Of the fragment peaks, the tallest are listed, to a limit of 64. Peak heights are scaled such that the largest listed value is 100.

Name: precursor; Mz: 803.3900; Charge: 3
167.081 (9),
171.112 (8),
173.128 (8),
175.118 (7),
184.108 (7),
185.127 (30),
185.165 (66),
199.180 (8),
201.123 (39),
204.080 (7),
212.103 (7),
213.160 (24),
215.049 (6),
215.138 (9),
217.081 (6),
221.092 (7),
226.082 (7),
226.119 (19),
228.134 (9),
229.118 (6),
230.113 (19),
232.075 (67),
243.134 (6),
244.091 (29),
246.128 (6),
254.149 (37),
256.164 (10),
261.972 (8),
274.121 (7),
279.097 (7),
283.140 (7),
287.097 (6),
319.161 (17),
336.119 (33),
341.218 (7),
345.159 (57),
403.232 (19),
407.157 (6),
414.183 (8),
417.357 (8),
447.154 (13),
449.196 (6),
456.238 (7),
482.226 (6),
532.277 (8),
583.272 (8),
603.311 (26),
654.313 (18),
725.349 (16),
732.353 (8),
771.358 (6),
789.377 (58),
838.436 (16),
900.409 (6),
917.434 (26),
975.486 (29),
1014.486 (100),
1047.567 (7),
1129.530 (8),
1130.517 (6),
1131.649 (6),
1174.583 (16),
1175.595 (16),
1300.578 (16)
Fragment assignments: {"a2": 185.165, "b2": 213.160, "internal LAA": 256.164, "y3": 319.161, "internal DYG": 336.119, "b3": 341.218, "internal QDY": 407.157, "b4": 456.238, "y4": 482.226, "y5": 583.272, "y6": 654.313, "y7": 725.349, "y8": 838.436, "y9": 975.486, "y11": 1174.583, "y11+i": 1175.595}
Rank 1: LVQDYGLESEVAQHLAATYGDK picked at isotope +1 (65%); LVQ[+0.9840]DYGLESEVAQHLAATYGDK (15%); LVQDYGLESEVAQ[+0.9840]HLAATYGDK (5%)
Taxon: Homo sapiens; Neutral mass: 2407.148 Da (M+1 peak)

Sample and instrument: Sample origin: Homo sapiens. The study compares proteomes of primary endometrial stromal cells to understand the molecular changes of endometriosis. Ectopic stromal cells from endometriotic lesions, eutopic stromal cells from women with endometriosis and eutopic stromal cells from control women were cultured and quantified against a spike-in SILAC standard. Each sample was fractionated and measured in several runs. Recorded for this sample: material: eutopic endometrial stromal cells; clinical group: control (no endometriosis); method: SILAC spike-in standard, Q Exactive LC-MS/MS. The proteins were cleaved with trypsin. The peptide ions were fragmented by HCD.